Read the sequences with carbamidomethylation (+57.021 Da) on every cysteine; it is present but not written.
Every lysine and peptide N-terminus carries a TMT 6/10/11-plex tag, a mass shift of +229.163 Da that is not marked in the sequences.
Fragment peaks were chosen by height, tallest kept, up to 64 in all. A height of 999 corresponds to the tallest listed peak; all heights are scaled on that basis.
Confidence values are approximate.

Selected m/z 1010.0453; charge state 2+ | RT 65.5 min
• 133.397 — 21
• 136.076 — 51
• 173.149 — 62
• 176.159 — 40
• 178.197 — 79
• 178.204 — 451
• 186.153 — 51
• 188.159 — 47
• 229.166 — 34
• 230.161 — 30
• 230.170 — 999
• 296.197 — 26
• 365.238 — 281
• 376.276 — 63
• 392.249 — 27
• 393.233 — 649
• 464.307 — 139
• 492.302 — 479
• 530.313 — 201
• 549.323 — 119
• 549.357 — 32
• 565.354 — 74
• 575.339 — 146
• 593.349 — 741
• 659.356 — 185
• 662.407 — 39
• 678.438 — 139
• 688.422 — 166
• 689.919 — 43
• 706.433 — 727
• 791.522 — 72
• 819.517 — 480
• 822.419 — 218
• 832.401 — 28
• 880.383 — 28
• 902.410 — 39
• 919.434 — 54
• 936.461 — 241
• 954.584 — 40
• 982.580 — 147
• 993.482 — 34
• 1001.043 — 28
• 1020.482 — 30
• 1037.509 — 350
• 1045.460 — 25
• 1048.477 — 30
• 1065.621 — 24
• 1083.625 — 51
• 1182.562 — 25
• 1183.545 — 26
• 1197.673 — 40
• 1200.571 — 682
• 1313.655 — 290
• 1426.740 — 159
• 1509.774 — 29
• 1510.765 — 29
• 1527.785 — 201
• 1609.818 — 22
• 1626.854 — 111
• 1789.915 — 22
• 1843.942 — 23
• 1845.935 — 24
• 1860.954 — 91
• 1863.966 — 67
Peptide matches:
1. YVTLIYTNYEN[-17.0265]GK (favoured)
Observed mass: 2018.076 Da
Fragment ions: 136.076 (imm(Y)), 230.170 (intact tag), 365.238 (a1), 376.276 (y1), 393.233 (b1), 464.307 (a2), 492.302 (b2), 530.313 (y3), 565.354 (a3), 575.339 (b3-H2O), 593.349 (b3), 659.356 (y4), 678.438 (a4), 688.422 (b4-H2O), 706.433 (b4), 791.522 (a5), 819.517 (b5), 822.419 (y5), 919.434 (y6-NH3), 936.461 (y6), 954.584 (a6), 982.580 (b6), 1001.043 (precursor-H2O^2), 1020.482 (y7-NH3), 1037.509 (y7), 1065.621 (b7-H2O), 1083.625 (b7), 1182.562 (y8-H2O), 1183.545 (y8-NH3), 1197.673 (b8), 1200.571 (y8), 1313.655 (y9), 1426.740 (y10), 1509.774 (y11-H2O), 1510.765 (y11-NH3), 1527.785 (y11), 1609.818 (y12-NH3), 1626.854 (y12)

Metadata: Origin (species): Mus musculus. Experimental condition: run type: fraction series; material: liver; genotype: Hlcs floxed; time: 24 h fasted; tmt mix: eGFP-injected control and iCre-injected Hlcs liver knockout; fraction: 10. The protease here was trypsin. Spectra were acquired by HCD fragmentation; the instrument was Orbitrap Fusion Lumos.